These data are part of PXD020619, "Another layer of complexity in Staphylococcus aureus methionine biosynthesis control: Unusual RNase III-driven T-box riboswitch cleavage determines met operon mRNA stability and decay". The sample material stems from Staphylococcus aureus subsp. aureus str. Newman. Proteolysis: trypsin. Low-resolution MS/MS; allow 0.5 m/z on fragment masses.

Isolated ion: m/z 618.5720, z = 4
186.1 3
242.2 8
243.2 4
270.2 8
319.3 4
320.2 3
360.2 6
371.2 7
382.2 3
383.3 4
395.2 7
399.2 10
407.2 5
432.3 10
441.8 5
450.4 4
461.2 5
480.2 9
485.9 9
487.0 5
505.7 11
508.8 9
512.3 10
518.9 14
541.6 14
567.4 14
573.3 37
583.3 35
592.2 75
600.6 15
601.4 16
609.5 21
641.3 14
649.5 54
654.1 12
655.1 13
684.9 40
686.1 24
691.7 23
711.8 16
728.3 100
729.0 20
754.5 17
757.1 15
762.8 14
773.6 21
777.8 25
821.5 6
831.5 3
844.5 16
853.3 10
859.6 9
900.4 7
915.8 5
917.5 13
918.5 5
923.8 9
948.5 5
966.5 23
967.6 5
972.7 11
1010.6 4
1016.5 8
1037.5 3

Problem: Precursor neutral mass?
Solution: Mass (neutral) 2470.259 Da, computed as (m/z − 1.00728) × 4.

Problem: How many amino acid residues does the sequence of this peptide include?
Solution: It has 23 residues.

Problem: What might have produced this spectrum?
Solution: GQNVLLEYVSANPTGDLHIGHAR(+10.01), probability 99%

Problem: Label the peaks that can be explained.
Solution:
ion	m/z
y4+	450.4
y7++	407.2
y11++	592.2
y12++	649.5
y13++	684.9
y14++	728.3
y15++	777.8
y16++	859.6
y16+++	573.3
y17++	923.8
y18+++	654.1
b2+	186.1
b4+	399.2
b5+	512.3
b7+	754.5
b8+	917.5
b9+	1016.5
y4-H2O+	432.3
y11-H2O++	583.3
b4-NH3+	382.2
b8-NH3+	900.4
a4+	371.2
b8+ M+1	918.5

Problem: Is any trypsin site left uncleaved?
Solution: Zero.

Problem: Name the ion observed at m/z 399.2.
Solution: Identity of m/z 399.2: b4+ - the first 4 residues (GQNV), charge 1+.

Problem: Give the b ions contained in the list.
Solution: b2, b4, b5, b7, b8 and b9.

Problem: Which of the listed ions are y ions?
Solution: y4, y7, y11, y12, y13, y14, y15, y16, y17 and y18.